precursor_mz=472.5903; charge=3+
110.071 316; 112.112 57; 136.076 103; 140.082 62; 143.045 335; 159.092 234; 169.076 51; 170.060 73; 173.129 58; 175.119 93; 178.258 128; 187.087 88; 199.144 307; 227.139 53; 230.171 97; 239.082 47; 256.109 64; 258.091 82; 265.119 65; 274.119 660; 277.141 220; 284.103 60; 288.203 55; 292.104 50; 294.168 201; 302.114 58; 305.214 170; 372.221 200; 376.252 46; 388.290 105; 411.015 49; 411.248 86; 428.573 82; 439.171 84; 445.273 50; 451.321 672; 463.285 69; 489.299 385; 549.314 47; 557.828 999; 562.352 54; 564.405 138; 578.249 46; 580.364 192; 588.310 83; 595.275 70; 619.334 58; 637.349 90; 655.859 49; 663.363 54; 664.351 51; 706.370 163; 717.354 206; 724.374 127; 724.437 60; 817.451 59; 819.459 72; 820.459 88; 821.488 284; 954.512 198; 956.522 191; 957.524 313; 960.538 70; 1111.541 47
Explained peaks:
m/z 451.321: y1 +K(+304.21)
m/z 564.405: y2 +L
m/z 724.437: y3 +C(+57.02)
m/z 821.488: y4 +P
m/z 411.248: y4^2
m/z 489.299: y5^2 +R
m/z 557.828: y6^2 +H
m/z 372.221: y6^3
m/z 302.114: b2 +DW
m/z 439.171: b3 +H
m/z 595.275: b4 +R
m/z 549.314: y6-17^2
m/z 284.103: b2-18
m/z 578.249: b4-17
m/z 274.119: a2
m/z 258.091: int. PC(+57.02)
m/z 294.168: int. HR
m/z 110.071: Imm-H
m/z 159.092: Imm-W
m/z 305.214: tag ion
Candidate: DWHRPC(+57.02)LK(+304.21) - 99%
PTMs: carbamidomethylation on C6 and a TMTpro tag on K8 | Chemical formula: C57[13C]7H99N17[15N]2O15S | Monoisotopic mass: 1414.7464 Da | Cleavages seen: 6 of 7 | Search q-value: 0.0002 | From protein: Cysteine-rich protein 1 (Crip1, P63254) | Protein positions: 23-30 | Taxon: Mus musculus

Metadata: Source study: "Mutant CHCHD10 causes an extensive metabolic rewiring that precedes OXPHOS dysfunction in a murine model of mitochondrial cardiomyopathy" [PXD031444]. Sample origin: Mus musculus. Sample conditions: material: heart. Digestion protease: trypsin. For these measurements the instrument was Orbitrap Fusion Lumos and fragmentation was done by HCD.